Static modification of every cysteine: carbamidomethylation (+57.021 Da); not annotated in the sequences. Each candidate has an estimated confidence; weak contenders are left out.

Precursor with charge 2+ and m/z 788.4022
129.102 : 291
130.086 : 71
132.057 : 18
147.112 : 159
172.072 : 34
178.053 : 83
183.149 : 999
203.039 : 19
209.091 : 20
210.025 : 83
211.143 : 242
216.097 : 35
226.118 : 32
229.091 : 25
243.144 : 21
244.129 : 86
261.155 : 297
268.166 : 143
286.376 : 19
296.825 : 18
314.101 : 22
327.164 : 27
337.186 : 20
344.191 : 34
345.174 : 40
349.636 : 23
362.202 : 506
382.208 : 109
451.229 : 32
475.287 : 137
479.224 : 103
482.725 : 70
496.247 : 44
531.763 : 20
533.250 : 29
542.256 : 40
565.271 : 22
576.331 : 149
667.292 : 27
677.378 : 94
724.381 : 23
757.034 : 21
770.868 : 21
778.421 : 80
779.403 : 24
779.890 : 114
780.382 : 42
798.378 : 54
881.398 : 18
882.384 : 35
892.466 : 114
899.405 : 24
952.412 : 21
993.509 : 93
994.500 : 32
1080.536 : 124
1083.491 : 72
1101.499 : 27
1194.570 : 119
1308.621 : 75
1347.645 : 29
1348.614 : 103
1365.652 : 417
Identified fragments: 147.112 = y1, 261.155 = y2, 362.202 = y3, 475.287 = y4, 576.331 = y5, 677.378 = y6, 778.421 = y7, 892.466 = y8, 993.509 = y9, 1080.536 = y10, 1194.570 = y11, 1308.621 = y12, 1365.652 = y13, 211.143 = b2, 268.166 = b3, 382.208 = b4, 496.247 = b5, 798.378 = b8, 899.405 = b9, 1101.499 = b11, 129.102 = y1-H2O, 130.086 = y1-NH3, 243.144 = y2-H2O, 244.129 = y2-NH3, 344.191 = y3-H2O, 345.174 = y3-NH3, 531.763 = y10-H2O^2, 1347.645 = y13-H2O, 1348.614 = y13-NH3, 479.224 = b5-NH3, 565.271 = b6-H2O, 667.292 = b7-NH3, 881.398 = b9-H2O, 882.384 = b9-NH3, 1083.491 = b11-H2O, 183.149 = a2, 779.403 = p-H2O^2, 779.890 = p-NH3^2, 172.072 = internal GN, 216.097 = internal TN, 229.091 = internal NN
Leading candidate: PIGNNSTNTTTITNK [99%]
PTMs: none; Elemental formula: C64H110N20O26; Theoretical neutral mass: 1574.7900 Da; Explained intensity: 88%; Bonds covered: 13 of 14; From protein: Calponin-homology (CH) domain-containing protein (DDB_G0267974, Q55FS4); Location: 602-616; Measured neutral mass: 1574.790 Da; Order taken from the database: P1-I2

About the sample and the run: The study covers Dictyostelium discoideum and Salmonella enterica subsp. enterica serovar Typhimurium str. 14028S. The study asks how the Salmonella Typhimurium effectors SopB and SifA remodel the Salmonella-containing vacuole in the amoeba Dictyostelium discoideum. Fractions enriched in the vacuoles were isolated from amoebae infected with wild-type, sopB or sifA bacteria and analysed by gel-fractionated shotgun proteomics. Vacuole-enriched fractions run on NuPAGE 4-12% gel, each lane cut into 10 slices, reduced, alkylated, in-gel trypsin digestion, C18 desalting; nano-LC (EASY-nLC 1000, 15 cm C18, 30 min gradient) on Q Exactive Plus, DDA top-10 HCD. Sample conditions: fraction: gel slice 3. Protease for the digest: trypsin. Which fragmentation method? HCD.